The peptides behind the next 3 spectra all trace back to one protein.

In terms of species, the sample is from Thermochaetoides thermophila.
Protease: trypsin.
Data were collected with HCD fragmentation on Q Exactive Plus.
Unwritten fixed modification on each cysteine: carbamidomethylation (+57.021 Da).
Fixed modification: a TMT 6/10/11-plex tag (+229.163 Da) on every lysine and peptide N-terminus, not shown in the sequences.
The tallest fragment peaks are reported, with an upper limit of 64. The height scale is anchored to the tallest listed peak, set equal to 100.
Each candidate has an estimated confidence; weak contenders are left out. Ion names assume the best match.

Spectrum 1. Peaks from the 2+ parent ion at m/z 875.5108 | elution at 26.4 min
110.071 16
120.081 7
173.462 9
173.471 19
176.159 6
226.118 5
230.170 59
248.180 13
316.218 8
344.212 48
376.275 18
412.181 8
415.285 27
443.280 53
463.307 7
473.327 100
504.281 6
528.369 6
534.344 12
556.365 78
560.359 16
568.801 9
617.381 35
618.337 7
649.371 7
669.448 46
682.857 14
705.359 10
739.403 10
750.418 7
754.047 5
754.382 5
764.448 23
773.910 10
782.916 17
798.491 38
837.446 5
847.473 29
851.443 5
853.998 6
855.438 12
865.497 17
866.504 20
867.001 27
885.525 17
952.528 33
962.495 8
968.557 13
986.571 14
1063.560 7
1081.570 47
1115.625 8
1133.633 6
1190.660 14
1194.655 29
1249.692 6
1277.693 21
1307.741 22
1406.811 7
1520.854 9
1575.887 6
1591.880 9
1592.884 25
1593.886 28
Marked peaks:
120.081,imm. F
230.170,cleaved tag
316.218,a1
344.212,b1
376.275,y1
415.285,a2
443.280,b2
473.327,y2
528.369,a3
556.365,b3
560.359,y3
617.381,y4
669.448,b4
764.448,y5
798.491,b5
865.497,y6
866.504,prec-H2O++
867.001,prec-NH3++
885.525,b6
952.528,y7
968.557,b7-H2O
986.571,b7
1063.560,y8-H2O
1081.570,y8
1115.625,b8-H2O
1133.633,b8
1190.660,b9
1194.655,y9
1249.692,a10
1277.693,b10
1307.741,y10
1406.811,y11
Likeliest peptide: NVLIESTFGSPK
Est. probability: 0.99
Close rivals: none in contention

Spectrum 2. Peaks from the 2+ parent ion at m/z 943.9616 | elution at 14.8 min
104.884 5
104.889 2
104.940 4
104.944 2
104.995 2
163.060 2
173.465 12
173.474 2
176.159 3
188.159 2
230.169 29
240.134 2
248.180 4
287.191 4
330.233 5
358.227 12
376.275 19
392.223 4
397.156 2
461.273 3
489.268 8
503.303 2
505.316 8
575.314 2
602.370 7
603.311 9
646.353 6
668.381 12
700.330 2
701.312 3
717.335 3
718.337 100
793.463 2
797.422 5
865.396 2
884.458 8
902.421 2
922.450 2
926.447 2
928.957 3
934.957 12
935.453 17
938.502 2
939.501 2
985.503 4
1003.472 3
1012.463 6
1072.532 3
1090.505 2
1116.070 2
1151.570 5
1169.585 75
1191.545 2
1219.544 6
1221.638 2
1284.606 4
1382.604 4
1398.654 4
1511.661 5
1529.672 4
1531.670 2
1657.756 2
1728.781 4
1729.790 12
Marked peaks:
230.169,cleaved tag
287.191,b1
330.233,a2
358.227,b2
376.275,y1
461.273,a3
489.268,b3
505.316,y2
575.314,a4
603.311,b4
668.381,y3
700.330,b5-H2O
701.312,b5-NH3
718.337,b5
797.422,y4
884.458,y5
902.421,b7
934.957,prec-H2O++
935.453,prec-NH3++
985.503,y6
1003.472,b8
1072.532,y7
1090.505,b9
1151.570,y8-H2O
1169.585,y8
1191.545,a10
1219.544,b10
1284.606,y9
1382.604,b11
1398.654,y10
1511.661,b12
Likeliest peptide: GAMNDPSTSEYEK
Est. probability: 0.99
Close rivals: none in contention

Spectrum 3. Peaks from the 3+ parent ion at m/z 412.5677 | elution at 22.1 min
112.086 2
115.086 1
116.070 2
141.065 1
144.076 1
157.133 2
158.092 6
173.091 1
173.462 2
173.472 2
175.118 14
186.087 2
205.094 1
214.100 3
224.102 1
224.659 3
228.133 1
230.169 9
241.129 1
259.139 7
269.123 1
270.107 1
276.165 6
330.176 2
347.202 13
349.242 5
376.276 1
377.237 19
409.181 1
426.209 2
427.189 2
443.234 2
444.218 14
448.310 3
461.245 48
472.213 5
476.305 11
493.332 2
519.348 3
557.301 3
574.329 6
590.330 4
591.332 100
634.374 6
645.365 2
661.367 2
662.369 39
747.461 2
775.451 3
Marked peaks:
112.086,imm. R-NH3
158.092,y1-NH3
173.091,internal AT
175.118,y1
186.087,internal NA
228.133,internal LN
230.169,cleaved tag
259.139,y2-NH3
276.165,y2
330.176,y3-NH3
347.202,y3
349.242,a1
377.237,b1
443.234,y4-H2O
444.218,y4-NH3
448.310,a2
461.245,y4
476.305,b2
557.301,y5-NH3
574.329,y5
591.332,b3
634.374,a4
645.365,y6
662.369,b4
747.461,a5
775.451,b5
Likeliest peptide: FVDALNATR
Est. probability: 0.99
Close rivals: none in contention

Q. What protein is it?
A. Mitochondrial heat shock protein 60-like protein (CTHT_0006080, G0RYB3, Chaetomium thermophilum).

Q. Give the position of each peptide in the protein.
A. NVLIESTFGSPK (63-74), GAMNDPSTSEYEK (377-389), FVDALNATR (423-431).

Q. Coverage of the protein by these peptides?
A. 34 of 575 residues (6%).